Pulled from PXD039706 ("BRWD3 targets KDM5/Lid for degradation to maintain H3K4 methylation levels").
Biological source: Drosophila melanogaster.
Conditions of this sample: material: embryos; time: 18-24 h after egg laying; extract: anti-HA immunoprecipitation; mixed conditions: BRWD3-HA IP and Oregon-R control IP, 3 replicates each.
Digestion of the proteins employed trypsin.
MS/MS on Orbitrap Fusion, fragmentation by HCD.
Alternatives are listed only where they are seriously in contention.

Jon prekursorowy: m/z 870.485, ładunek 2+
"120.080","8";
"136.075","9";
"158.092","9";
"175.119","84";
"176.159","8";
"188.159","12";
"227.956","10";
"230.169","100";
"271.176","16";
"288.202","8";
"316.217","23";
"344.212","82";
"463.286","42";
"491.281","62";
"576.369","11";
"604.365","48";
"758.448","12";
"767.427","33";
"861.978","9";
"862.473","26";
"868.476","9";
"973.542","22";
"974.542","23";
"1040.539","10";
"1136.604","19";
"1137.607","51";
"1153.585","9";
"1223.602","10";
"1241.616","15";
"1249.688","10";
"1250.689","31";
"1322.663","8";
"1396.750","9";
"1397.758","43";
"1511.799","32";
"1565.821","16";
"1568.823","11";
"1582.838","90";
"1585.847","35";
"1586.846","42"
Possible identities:
- [TMT6plex]-NFLYTNGNSVIIR | 99%
Modifications: a TMT 6/10/11-plex tag on the N-terminus; Formula: C76[13C]4H127N20[15N]O22; Monoisotopic mass: 1738.9569 Da; Neutral mass: 1738.955 Da; Stretches of unproven order: G7-N8, S9-I11
Peak identities:
"120.080","8" = imm(F);
"136.075","9" = imm(Y);
"158.092","9" = y1-NH3;
"175.119","84" = y1;
"176.159","8" = n/a;
"188.159","12" = n/a;
"227.956","10" = n/a;
"230.169","100" = whole tag;
"271.176","16" = y2-NH3;
"288.202","8" = y2;
"316.217","23" = a1;
"344.212","82" = b1;
"463.286","42" = a2;
"491.281","62" = b2;
"576.369","11" = a3;
"604.365","48" = b3;
"758.448","12" = y7;
"767.427","33" = b4;
"861.978","9" = precursor-NH3(2+);
"862.473","26" = n/a;
"868.476","9" = b5;
"973.542","22" = y9;
"974.542","23" = y9+i;
"1040.539","10" = n/a;
"1136.604","19" = y10;
"1137.607","51" = n/a;
"1153.585","9" = b8;
"1223.602","10" = n/a;
"1241.616","15" = n/a;
"1249.688","10" = y11;
"1250.689","31" = n/a;
"1322.663","8" = b10-NH3;
"1396.750","9" = y12;
"1397.758","43" = n/a;
"1511.799","32" = n/a;
"1565.821","16" = n/a;
"1568.823","11" = n/a;
"1582.838","90" = n/a;
"1585.847","35" = n/a;
"1586.846","42" = n/a